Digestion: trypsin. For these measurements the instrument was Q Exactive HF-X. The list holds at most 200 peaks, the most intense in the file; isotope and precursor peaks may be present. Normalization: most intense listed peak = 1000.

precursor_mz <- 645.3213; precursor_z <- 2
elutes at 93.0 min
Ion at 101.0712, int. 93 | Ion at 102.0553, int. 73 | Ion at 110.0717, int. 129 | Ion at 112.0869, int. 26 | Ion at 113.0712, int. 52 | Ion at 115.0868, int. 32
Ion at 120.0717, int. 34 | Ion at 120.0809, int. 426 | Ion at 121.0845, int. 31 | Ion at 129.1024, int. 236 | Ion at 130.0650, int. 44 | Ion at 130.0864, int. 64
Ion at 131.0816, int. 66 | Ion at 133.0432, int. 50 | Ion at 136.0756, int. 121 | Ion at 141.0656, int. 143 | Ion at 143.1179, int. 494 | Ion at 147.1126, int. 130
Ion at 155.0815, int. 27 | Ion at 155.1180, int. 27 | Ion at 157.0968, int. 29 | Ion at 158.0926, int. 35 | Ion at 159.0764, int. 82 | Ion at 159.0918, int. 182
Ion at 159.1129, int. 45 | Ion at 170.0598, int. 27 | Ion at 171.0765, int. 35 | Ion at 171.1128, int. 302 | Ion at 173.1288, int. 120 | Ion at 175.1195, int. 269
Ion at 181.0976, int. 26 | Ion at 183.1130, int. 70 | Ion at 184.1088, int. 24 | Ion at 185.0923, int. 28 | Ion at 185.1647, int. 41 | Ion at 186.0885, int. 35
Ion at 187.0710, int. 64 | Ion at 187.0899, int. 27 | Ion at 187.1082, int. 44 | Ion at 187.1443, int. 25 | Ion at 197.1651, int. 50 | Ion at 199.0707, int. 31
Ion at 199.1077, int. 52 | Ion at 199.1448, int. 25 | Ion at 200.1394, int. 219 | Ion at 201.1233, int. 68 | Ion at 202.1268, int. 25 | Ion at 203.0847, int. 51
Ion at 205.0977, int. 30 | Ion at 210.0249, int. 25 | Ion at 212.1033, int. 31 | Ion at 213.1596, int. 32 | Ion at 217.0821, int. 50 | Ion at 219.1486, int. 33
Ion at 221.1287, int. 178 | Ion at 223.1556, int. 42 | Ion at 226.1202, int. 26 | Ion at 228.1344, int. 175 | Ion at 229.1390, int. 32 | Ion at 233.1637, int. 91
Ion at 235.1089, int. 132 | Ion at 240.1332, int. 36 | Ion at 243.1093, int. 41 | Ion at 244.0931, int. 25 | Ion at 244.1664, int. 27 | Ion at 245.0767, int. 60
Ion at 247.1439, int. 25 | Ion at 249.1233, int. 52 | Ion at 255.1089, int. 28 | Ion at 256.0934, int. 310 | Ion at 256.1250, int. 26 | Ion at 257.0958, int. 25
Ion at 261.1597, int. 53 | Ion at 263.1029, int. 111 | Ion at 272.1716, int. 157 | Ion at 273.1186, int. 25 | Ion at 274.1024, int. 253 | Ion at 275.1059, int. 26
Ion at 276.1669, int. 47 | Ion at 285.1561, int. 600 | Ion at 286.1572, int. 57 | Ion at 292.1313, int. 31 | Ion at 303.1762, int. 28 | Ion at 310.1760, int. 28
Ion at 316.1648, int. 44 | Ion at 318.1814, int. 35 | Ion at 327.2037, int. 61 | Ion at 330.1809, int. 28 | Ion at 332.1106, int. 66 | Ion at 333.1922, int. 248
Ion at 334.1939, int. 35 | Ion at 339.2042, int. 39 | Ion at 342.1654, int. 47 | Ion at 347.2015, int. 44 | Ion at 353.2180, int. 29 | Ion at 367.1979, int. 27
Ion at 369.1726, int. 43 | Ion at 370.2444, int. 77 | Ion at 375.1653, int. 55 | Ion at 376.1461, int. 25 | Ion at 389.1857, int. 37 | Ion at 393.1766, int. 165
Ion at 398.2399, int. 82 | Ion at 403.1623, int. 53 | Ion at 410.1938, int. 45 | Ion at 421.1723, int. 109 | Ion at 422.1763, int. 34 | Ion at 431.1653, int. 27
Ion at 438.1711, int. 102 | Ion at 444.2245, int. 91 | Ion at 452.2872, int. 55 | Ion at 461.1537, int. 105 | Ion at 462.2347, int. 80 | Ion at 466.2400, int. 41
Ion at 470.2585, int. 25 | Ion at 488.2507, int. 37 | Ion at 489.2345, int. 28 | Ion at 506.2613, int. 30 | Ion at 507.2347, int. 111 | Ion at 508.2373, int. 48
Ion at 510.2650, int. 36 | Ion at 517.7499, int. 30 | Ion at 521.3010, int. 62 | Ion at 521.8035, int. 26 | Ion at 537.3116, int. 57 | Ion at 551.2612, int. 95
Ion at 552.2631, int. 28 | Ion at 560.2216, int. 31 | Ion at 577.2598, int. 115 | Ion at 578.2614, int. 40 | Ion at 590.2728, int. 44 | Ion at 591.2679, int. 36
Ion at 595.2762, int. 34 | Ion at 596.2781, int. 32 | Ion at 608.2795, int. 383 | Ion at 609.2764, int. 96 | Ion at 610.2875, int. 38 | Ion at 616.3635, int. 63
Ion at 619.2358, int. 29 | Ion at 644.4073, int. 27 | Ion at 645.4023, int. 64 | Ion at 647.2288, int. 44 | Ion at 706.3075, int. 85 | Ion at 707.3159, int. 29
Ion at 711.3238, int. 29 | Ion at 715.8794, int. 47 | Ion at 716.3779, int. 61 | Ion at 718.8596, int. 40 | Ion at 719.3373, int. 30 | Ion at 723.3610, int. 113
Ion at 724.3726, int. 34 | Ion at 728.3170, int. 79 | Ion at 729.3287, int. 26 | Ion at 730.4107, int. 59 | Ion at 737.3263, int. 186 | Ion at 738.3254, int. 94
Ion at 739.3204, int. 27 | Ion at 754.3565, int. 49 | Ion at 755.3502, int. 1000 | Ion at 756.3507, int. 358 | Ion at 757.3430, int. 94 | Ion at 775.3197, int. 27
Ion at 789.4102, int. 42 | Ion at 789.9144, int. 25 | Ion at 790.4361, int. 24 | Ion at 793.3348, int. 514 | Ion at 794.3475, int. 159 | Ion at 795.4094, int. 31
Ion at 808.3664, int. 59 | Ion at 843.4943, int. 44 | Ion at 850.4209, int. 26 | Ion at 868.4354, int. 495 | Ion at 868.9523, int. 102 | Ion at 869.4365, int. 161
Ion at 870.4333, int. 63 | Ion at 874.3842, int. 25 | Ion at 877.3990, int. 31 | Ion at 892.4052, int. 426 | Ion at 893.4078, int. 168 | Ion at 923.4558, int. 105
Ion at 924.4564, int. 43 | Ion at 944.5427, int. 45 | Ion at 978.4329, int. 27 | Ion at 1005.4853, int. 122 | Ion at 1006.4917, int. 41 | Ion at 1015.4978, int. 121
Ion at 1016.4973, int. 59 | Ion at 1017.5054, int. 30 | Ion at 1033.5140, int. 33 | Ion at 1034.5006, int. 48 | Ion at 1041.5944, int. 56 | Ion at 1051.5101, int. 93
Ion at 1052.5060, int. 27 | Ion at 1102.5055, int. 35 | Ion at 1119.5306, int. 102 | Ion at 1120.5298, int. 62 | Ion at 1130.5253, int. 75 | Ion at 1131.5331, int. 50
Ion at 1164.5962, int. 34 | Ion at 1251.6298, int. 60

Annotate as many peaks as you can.
ion	m/z
imm E	102.0553
y1-H2O	129.1024
y1-NH3	130.0864
a2	143.1179
y1	147.1126
imm W	159.0918
b2	171.1128
b3	285.1561
b3 13C	286.1572
y2-NH3	316.1648
internal NLV	327.2037
internal SED	332.1106
y2	333.1922
y2 13C	334.1939
a4	370.2444
b4	398.2399
y3-H2O	444.2245
internal SEDE	461.1537
y3	462.2347
y9-H2O++	551.2612
y4	577.2598
y4 13C	578.2614
y5	706.3075
y5 13C	707.3159
y6-H2O	775.3197
y6	793.3348
y7	892.4052
y7 13C	893.4078
y8	1005.4853
y8 13C	1006.4917
y9-NH3	1102.5055
y9	1119.5306
y9 13C	1120.5298

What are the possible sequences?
{"GINLVSEDEWK": "confident, 99%"}

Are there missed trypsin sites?
Zero missed sites.